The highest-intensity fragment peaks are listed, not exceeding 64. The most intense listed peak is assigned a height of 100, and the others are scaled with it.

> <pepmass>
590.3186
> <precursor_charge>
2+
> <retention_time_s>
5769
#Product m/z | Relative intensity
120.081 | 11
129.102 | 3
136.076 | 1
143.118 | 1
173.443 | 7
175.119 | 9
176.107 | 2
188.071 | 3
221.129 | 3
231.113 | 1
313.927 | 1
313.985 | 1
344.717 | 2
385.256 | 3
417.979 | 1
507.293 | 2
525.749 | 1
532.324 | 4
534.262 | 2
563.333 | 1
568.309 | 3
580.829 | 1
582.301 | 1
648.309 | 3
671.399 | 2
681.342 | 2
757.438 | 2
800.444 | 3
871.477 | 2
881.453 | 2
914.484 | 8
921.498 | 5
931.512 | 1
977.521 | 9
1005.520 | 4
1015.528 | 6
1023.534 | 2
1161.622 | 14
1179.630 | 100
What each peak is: 175.119 [y1], 385.256 [y3], 532.324 [y4], 344.717 [y5^2], 931.512 [y7], 648.309 [b5], 1005.520 [b8], 671.399 [y5-NH3], 800.444 [y6-NH3], 914.484 [y7-NH3], 1015.528 [y8-NH3], 231.113 [b2-H2O], 221.129 [a2], 977.521 [a8], 1179.630 [prec], 120.081 [imm. F]
Potential peptides:
1) FTNERFPLR, probability 0.99
Modifications: none
Elemental formula: C54H82N16O14
Monoisotopic mass: 1178.6196 Da
Share of listed intensity explained: 74%
Bond coverage: 5 of 8
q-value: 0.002
Observed mass: 1178.623 Da
Residues whose order the peaks leave open: F1-T2, N3-E4, P7-L8

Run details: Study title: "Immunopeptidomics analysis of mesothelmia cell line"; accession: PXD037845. In terms of species, the sample is from Homo sapiens. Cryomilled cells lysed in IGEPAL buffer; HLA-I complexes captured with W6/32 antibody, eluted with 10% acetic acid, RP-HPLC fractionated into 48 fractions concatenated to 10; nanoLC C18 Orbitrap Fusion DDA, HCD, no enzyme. Was there a digestion step? No, the peptides were measured without protease treatment. Note that the instrument was Orbitrap Fusion.